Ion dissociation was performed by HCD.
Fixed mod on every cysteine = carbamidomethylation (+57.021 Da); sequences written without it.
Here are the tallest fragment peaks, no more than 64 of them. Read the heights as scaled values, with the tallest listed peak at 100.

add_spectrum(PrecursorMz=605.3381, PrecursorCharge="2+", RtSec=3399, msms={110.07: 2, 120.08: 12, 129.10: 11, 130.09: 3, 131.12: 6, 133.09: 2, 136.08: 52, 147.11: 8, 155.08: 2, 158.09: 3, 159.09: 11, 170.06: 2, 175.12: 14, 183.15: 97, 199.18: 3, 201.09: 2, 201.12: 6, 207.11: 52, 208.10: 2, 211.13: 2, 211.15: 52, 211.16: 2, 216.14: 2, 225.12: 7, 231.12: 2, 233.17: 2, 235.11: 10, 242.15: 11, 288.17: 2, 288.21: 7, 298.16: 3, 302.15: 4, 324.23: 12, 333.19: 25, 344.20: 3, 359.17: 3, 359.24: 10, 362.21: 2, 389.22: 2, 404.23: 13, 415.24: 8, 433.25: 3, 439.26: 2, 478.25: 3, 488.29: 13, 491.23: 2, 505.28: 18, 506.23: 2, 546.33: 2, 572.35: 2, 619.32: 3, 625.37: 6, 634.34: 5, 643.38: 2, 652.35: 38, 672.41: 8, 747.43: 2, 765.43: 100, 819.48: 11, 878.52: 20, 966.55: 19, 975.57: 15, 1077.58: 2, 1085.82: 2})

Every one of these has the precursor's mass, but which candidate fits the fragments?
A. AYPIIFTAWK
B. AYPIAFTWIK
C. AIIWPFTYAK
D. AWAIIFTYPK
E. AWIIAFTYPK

A, i.e. AYPIIFTAWK.

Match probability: 0.99
Marked peaks:
147.11	y1
333.19	y2
404.23	y3
505.28	y4
652.35	y5
765.43	y6
878.52	y7
975.57	y8
488.29	y8++
235.11	b2
129.10	y1-H2O
130.09	y1-NH3
634.34	y5-H2O
747.43	y6-H2O
207.11	a2
183.15	internal PI-CO
211.15	internal PI
324.23	internal PII
344.20	internal IFT-H2O
359.17	internal TAW
362.21	internal IFT
433.25	internal IFTA
572.35	internal PIIFT
643.38	internal PIIFTA
120.08	immonium F
136.08	immonium Y
159.09	immonium W